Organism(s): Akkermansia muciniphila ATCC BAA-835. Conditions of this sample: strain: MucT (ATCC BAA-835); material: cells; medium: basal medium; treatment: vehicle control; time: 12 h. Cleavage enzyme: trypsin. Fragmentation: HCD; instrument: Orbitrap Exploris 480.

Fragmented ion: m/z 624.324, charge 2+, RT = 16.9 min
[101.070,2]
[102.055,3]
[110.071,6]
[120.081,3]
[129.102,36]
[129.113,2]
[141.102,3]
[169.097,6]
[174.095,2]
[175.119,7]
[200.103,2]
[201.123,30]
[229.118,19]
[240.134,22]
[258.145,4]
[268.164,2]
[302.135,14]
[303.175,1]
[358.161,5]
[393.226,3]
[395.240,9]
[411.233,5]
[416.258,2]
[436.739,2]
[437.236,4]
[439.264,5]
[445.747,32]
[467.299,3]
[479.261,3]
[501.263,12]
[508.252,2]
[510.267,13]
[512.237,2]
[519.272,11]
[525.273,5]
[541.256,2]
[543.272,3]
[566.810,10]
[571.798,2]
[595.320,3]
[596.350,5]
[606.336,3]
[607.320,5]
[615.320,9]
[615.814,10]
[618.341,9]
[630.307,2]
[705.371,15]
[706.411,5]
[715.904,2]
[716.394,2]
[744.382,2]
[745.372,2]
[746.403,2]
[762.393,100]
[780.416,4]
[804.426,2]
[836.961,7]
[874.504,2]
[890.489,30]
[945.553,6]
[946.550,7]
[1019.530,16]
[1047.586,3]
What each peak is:
- imm. Q, 101.070
- imm. E, 102.055
- imm. R, 129.113
- y1, 175.119
- a2, 201.123
- b2, 229.118
- int EK-18, 240.134
- int EK, 258.145
- y2, 303.175
- b3, 358.161
- y3, 416.258
- y8-18(2+), 436.739
- y8-17(2+), 437.236
- y8(2+), 445.747
- y9-18(2+), 501.263
- y9(2+), 510.267
- y4, 519.272
- b5, 543.272
- y10(2+), 566.810
- precursor-18(2+), 615.320
- precursor-17(2+), 615.814
- y5, 618.341
- b6, 630.307
- y6, 705.371
- y7-18, 744.382
- y7-17, 745.372
- y7, 762.393
- y8, 890.489
- y9, 1019.530
Match: DLEKGSVCLQR
Confidence: high
Modifications: none; Molecular formula: C51H90N16O18S; Calculated mass: 1246.6340 Da; Bond coverage: 10 of 10; From protein: Proline--tRNA ligase (proS, B2UL92); Protein positions: 376-386; Taxon: Akkermansia muciniphila; Precursor neutral mass: 1246.633 Da; Residues the ladder does not order: none